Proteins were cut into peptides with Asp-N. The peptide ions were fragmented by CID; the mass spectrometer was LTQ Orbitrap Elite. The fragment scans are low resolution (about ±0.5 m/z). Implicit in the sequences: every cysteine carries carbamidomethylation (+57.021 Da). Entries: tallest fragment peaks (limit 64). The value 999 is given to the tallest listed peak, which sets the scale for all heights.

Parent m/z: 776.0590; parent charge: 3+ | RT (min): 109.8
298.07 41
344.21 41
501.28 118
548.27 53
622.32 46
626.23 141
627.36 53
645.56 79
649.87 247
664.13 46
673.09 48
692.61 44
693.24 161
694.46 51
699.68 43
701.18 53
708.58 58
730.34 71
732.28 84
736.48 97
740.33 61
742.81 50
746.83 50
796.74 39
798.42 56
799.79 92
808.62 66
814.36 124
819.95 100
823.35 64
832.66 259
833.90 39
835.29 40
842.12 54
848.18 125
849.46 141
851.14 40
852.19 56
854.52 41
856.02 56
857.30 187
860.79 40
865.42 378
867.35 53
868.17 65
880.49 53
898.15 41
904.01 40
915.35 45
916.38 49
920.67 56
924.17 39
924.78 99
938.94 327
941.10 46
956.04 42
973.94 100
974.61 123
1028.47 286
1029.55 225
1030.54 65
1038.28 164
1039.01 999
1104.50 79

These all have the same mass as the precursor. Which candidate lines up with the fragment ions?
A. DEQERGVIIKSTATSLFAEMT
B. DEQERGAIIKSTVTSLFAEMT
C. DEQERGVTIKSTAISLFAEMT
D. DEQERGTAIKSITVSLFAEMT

Candidate C, DEQERGVTIKSTAISLFAEMT. The b and y ions that match come to 9 for A, 8 for B, 15 for C and 9 for D.

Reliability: 0.99
Annotated peaks: 798.42 y7, 814.36 b7, 915.35 b8, 1028.47 b9, 622.32 b11 2+, 708.58 b13 2+, 808.62 b15 2+, 865.42 b16 2+, 938.94 b17 2+, 626.23 b17 3+, 973.94 b18 2+, 1039.01 b19 2+, 736.48 b20 3+, 649.87 y12 2+ or b18 3+, 799.79 b15-H2O 2+ or b15-NH3 2+, 1029.55 b9 isotope